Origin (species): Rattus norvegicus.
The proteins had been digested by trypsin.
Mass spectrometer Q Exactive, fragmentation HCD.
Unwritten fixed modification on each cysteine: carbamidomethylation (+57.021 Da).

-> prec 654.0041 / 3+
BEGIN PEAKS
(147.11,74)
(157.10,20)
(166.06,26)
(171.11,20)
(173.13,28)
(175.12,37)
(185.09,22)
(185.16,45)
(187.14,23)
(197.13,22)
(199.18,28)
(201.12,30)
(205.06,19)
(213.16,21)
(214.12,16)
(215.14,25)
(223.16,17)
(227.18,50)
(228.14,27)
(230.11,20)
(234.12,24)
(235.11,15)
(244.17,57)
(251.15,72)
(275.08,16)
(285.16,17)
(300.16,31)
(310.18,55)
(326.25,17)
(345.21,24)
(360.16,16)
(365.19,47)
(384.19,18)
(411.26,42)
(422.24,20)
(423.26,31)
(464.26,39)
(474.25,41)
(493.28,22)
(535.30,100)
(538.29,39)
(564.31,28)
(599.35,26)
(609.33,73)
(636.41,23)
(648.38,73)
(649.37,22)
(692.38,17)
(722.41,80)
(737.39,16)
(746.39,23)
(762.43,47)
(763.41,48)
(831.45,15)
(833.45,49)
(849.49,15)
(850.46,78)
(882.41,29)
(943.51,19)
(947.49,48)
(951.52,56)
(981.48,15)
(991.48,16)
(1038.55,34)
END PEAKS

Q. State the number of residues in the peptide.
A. 17 residues.

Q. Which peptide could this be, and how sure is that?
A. IHNVALNCSTQLADLYK
Probability: 99%

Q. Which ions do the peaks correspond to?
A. [(147.11, "y1"), (310.18, "y2"), (423.26, "y3"), (538.29, "y4"), (609.33, "y5"), (722.41, "y6"), (951.52, "y8"), (1038.55, "y9"), (251.15, "b2"), (365.19, "b3"), (464.26, "b4"), (535.30, "b5"), (648.38, "b6"), (762.43, "b7"), (833.45, "y7-17"), (991.48, "b9-18"), (223.16, "a2"), (171.11, "int VA"), (214.12, "int NV"), (228.14, "int LN"), (230.11, "int TQ"), (275.08, "int NC"), (285.16, "int NVA"), (300.16, "int LAD")]